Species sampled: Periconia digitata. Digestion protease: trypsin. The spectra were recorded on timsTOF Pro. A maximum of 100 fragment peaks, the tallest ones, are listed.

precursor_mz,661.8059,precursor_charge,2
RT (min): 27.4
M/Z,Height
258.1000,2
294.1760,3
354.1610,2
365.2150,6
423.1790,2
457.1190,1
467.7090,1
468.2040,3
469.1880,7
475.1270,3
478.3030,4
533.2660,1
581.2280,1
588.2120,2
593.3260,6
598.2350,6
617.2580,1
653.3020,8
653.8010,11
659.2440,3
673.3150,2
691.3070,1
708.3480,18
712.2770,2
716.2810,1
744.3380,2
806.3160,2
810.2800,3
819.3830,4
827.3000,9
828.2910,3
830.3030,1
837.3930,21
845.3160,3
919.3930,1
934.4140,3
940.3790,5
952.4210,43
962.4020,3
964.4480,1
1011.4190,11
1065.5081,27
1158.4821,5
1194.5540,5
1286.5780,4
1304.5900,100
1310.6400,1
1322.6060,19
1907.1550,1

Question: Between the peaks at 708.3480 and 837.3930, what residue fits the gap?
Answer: For a gap of 129.0450, the match is glutamate (E), with residue mass 129.0426.

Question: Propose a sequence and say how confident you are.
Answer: QELDEDDLAFK
Match probability: 99%
Other candidates: none in contention

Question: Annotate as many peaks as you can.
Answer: y2+ (294.18), y3+ (365.22), y4+ (478.30), y5+ (593.33), y6+ (708.35), y7+ (837.39), y8+ (952.42), y9+ (1065.51), y9++ (533.27), y10+ (1194.55), b7+ (845.32), y7-H2O+ (819.38), y8-H2O+ (934.41), y8-H2O++ (467.71), b3-NH3+ (354.16), b4-H2O+ (468.20), b4-NH3+ (469.19), b5-NH3+ (598.24), b6-H2O+ (712.28), b7-H2O+ (827.30), b7-NH3+ (828.29), b8-H2O+ (940.38), b9-H2O+ (1011.42), b10-H2O+ (1158.48), precursor-NH3++ (653.30), precursor+ (1322.61), int(DEDD) (475.13), precursor-NH3++ M+1 (653.80)

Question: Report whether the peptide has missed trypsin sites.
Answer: No missed cleavages.

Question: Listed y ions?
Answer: y2, y3, y4, y5, y6, y7, y8, y9 and y10.